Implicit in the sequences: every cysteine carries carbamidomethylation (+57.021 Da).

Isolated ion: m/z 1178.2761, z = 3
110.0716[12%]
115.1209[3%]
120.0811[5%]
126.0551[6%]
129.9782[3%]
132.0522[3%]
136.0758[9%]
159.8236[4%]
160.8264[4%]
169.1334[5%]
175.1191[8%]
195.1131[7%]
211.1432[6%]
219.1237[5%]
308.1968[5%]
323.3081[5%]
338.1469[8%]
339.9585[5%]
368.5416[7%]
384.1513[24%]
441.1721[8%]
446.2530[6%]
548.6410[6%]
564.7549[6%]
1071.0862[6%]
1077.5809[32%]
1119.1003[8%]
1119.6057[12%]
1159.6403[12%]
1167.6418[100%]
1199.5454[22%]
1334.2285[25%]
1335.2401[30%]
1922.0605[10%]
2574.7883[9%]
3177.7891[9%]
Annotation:
- y20++, 1167.6418
- y9, 1077.5809
- y23++, 1334.2285
- b3, 384.1513
- b12, 1199.5454
- y19++ isotope, 1119.6057
- imm. H, 110.0716
- imm. Y, 136.0758
- y1, 175.1191
- y19++, 1119.1003
- internal-PP, 195.1131
- internal-PL, 211.1432
- internal-PPL, 308.1968
Rank 1: YYGPGGGDVPVHPPPPLYPLRPEPPQPPISWR
Assignment confidence: 0.60
Observed mass: 3531.806 Da

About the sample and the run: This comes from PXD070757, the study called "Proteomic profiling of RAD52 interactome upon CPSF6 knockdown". The sample is from Homo sapiens. Experimental condition: strain: HEK293T; material: cells; treatment: RAD52-FLAG bait; extract: anti-FLAG immunoprecipitation. Proteolysis: trypsin. The peptide ions were fragmented by HCD; the mass spectrometer was Q Exactive.